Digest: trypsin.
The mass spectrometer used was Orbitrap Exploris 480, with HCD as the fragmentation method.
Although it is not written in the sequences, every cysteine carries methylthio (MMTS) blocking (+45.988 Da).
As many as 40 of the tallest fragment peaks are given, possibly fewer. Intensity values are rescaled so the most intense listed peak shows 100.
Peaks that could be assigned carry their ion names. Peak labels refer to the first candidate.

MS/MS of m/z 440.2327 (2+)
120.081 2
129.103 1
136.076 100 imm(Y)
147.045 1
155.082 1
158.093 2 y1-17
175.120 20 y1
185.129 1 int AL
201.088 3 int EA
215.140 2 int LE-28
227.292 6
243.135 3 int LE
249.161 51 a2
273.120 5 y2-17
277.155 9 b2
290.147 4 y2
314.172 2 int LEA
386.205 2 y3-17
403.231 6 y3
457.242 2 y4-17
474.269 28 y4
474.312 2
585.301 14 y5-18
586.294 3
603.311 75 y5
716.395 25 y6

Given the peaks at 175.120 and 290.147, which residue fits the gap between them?
Observed 115.027, residue mass 115.027, matched to aspartate (D).

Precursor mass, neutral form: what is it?
Multiplying (m/z − 1.00728) by 2 gives a neutral mass of 878.451 Da.

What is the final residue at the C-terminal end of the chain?
R, arginine.

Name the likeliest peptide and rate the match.
YLEALDR
Probability: 0.99
Lower-ranked matches: none found

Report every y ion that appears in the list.
y1, y2, y3, y4, y5 and y6.

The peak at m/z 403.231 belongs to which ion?
The identity of the m/z 403.231 peak is y3: the last 3 residues (LDR), charge 1+.

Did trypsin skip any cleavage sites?
No site was missed.